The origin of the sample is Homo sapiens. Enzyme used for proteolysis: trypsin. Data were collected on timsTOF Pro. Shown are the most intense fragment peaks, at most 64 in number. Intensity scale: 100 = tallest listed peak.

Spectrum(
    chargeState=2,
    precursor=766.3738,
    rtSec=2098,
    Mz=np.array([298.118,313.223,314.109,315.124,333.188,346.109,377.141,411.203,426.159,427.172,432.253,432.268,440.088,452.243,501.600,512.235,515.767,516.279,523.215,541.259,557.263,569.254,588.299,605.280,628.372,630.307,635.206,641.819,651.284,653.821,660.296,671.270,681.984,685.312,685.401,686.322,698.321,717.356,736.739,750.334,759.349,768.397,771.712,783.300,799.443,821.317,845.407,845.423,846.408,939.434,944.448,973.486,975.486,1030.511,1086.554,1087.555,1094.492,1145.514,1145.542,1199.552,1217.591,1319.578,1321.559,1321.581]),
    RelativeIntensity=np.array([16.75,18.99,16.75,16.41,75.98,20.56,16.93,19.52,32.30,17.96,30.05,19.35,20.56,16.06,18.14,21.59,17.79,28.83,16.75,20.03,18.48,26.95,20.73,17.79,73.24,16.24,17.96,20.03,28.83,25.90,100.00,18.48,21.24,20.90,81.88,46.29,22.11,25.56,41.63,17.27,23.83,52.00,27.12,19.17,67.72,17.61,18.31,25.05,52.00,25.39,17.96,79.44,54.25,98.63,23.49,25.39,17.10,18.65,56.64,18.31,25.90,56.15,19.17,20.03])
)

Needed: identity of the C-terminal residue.
R, that is, arginine.

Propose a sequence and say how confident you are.
VIC(+71.04)DGC(+71.04)NGPVVGTR (confidence 0.99)

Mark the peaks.
333.188 [y3], 432.253 [y4], 515.767 [y10(2+)], 628.372 [y6], 651.284 [y12-H2O(2+)], 660.296 [y12(2+)], 685.401 [y7], 799.443 [y8], 973.486 [y9], 1030.511 [y10], 1145.542 [y11], 1199.552 [b11], 1319.578 [y12]

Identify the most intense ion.
m/z 660.296, ion y12(2+), the last 12 residues (CDGCNGPVVGTR), charge 2+.

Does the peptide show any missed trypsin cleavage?
None present.

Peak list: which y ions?
y3, y4, y6, y7, y8, y9, y10, y11 and y12.